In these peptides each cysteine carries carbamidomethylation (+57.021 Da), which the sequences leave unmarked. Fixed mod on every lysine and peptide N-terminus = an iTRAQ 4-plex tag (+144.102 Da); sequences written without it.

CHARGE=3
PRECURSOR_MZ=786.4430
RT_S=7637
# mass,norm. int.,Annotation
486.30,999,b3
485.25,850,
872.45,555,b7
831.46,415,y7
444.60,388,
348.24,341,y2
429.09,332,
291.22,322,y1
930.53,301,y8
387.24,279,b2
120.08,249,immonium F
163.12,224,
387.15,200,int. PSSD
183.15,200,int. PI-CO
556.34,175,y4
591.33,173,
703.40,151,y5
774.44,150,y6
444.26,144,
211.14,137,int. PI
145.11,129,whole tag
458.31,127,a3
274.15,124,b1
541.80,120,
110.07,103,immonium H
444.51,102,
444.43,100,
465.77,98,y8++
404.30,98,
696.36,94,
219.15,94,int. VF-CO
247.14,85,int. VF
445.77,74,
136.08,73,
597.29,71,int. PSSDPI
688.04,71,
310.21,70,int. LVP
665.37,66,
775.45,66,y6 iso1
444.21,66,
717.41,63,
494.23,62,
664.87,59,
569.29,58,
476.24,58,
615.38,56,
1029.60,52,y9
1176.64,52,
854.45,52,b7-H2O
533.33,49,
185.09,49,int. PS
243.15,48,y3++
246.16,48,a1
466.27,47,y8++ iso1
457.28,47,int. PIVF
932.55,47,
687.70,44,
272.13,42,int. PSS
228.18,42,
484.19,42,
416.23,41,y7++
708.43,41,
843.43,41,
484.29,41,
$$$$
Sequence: ELVPSSDPIVFVVGAFAHGK, 99%
Molecular formula: C105[13C]6H173N25[15N]2O29; Theoretical neutral mass: 2356.3035 Da; Backbone bonds with an ion: 13 of 19; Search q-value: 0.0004; Organism: Homo sapiens

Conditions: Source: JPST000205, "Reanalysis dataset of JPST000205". The sample is from Homo sapiens. Sample details: strain: HCT116; material: cells; health: colorectal cancer; itraq mix: metastatic clone (116, 117) vs non-metastatic parent clone (114, 115). Protein cleavage by trypsin. Instrument of acquisition: LTQ Orbitrap Velos.